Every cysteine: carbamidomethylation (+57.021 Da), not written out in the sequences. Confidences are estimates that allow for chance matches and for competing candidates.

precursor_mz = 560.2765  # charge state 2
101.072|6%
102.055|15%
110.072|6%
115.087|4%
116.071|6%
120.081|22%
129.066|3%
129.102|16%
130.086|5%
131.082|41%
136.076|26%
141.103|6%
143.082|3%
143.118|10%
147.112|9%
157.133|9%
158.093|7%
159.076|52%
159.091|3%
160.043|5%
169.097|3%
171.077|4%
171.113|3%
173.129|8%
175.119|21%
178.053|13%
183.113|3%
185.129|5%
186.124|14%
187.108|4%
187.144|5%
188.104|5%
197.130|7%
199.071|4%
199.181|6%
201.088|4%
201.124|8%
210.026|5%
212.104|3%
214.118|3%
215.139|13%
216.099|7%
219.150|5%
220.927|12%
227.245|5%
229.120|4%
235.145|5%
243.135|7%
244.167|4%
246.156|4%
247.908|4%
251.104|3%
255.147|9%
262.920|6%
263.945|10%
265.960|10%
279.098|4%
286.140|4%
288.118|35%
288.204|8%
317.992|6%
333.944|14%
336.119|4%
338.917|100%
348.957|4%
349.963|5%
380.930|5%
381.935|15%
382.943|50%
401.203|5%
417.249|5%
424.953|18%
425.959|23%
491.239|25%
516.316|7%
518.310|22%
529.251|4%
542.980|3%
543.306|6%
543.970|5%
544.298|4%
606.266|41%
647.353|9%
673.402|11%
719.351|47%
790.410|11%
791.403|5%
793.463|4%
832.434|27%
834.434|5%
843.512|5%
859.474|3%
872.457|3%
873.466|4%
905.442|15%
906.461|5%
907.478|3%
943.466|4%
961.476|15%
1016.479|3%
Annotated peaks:
102.055,imm(E)
131.082,a2
158.093,y1-NH3
159.076,b2
175.119,y1
246.156,y2
288.118,b3
401.203,b4
491.239,y4
606.266,y5
719.351,y6
832.434,y7
943.466,y8-H2O
961.476,y8
Match: SAELLDNMAR
ID confidence: 99%
Modified residues: none; Chemical formula: C45H78N14O17S; Monoisotopic mass: 1118.5390 Da; Matched intensity: 31%; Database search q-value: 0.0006; Precursor neutral mass: 1118.538 Da; Residues whose order the peaks leave open: S1-A2, N7-M8

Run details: Protease used: trypsin. Run on Q Exactive.